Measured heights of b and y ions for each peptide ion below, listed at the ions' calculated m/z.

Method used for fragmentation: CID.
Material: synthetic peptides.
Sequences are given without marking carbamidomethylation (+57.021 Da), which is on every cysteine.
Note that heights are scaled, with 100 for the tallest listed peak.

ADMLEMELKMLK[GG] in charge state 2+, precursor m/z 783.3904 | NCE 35
261.156 / 45.00% = y1
318.112 / 7.00% = b3
374.240 / 23.00% = y2
431.196 / 7.00% = b4
503.775 / 2.00% = y7++
505.280 / 32.01% = y3
531.254 / 1.00% = b9++
560.238 / 14.00% = b5
568.296 / 1.00% = y8++
596.774 / 2.00% = b10++
624.838 / 9.00% = y9++
633.375 / 58.98% = y4
653.316 / 4.00% = b11++
690.358 / 21.00% = y10++
691.279 / 18.01% = b6
746.459 / 41.99% = y5
747.872 / 4.00% = y11++
820.322 / 21.00% = b7
875.502 / 35.01% = y6
933.406 / 45.00% = b8
1006.542 / 47.00% = y7
1061.501 / 9.00% = b9
1135.585 / 27.00% = y8
1192.541 / 27.00% = b10
1248.669 / 4.00% = y9
1305.625 / 100.00% = b11

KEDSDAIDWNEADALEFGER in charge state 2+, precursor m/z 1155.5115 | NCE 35
361.183 / 3.00% = y3
373.172 / 4.00% = b3
460.204 / 2.00% = b4
508.251 / 18.01% = y4
575.231 / 14.00% = b5
625.786 / 2.00% = y11++
637.294 / 11.00% = y5
646.268 / 6.00% = b6
750.378 / 14.00% = y6
759.352 / 18.99% = b7
821.415 / 68.02% = y7
832.881 / 1.00% = y14++
868.400 / 2.00% = y15++
874.379 / 58.01% = b8
901.889 / 1.00% = b16++
925.913 / 2.00% = y16++
936.442 / 17.00% = y8
1007.479 / 29.00% = y9
1026.943 / 5.00% = y18++
1060.458 / 16.00% = b9
1068.456 / 4.00% = b19++
1091.464 / 20.00% = y19++
1136.522 / 20.00% = y10
1174.501 / 2.00% = b10
1250.565 / 36.01% = y11
1303.544 / 13.00% = b11
1374.581 / 6.00% = b12
1436.644 / 100.00% = y12
1489.608 / 35.01% = b13
1551.671 / 64.99% = y13
1560.645 / 5.00% = b14
1664.755 / 18.01% = y14
1673.729 / 6.00% = b15
1735.792 / 31.01% = y15
1802.771 / 10.00% = b16
1850.819 / 3.00% = y16
1937.851 / 13.00% = y17
1949.840 / 5.00% = b17

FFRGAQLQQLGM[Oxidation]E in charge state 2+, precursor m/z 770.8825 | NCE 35
295.096 / 10.00% = y2
352.117 / 22.00% = y3
410.727 / 3.00% = b7++
451.245 / 11.00% = b3
465.201 / 24.00% = y4
474.756 / 3.00% = b8++
508.267 / 6.00% = b4
538.785 / 9.00% = b9++
579.304 / 21.00% = b5
593.260 / 30.00% = y5
595.327 / 15.00% = b10++
623.838 / 17.00% = b11++
697.356 / 77.98% = b12++
707.362 / 40.99% = b6
721.319 / 37.01% = y6
820.446 / 62.01% = b7
834.403 / 24.00% = y7
948.505 / 83.98% = b8
962.461 / 11.00% = y8
1033.498 / 5.00% = y9
1076.564 / 62.01% = b9
1090.520 / 10.00% = y10
1189.648 / 100.00% = b10
1246.621 / 26.00% = y11